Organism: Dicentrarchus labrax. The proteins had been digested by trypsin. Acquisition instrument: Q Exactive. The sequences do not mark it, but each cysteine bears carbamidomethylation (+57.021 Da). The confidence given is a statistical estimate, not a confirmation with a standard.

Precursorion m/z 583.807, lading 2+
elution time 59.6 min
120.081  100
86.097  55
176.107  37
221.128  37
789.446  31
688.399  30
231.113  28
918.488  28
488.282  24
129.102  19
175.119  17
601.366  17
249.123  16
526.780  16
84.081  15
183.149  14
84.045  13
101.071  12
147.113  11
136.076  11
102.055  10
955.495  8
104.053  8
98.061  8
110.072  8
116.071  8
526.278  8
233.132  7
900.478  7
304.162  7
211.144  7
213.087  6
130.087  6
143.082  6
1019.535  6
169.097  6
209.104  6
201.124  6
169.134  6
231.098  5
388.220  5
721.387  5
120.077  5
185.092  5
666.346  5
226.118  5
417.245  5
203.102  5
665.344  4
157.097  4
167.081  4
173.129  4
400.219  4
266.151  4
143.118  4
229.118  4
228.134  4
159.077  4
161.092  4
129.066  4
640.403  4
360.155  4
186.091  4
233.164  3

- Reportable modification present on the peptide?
  No, none.

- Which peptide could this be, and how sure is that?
  FTETSIALER (99%)

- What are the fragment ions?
  84.045 -> E-H2O immonium, 86.097 -> L/I immonium, 102.055 -> E immonium, 120.081 -> F immonium, 173.129 -> internal-SI-CO, 175.119 -> y1, 201.124 -> internal-SI, 203.102 -> internal-TE-CO, 213.087 -> internal-TE-H2O, 221.128 -> a2, 231.098 -> internal-TE, 231.113 -> b2-H2O, 249.123 -> b2, 304.162 -> y2, 360.155 -> b3-H2O, 400.219 -> y3-NH3, 417.245 -> y3, 488.282 -> y4, 601.366 -> y5, 688.399 -> y6, 789.446 -> y7, 900.478 -> y8-H2O, 918.488 -> y8, 1019.535 -> y9

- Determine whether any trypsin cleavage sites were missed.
  It has none.

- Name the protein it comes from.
  Phosphatase and actin regulator 4 (phactr4a, A0A8C4FH87), residues 71 to 80.

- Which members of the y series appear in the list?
  y1, y2, y3, y4, y5, y6, y7, y8 and y9.

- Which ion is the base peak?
  The peak at m/z 120.081 is F immonium: the immonium ion of phenylalanine.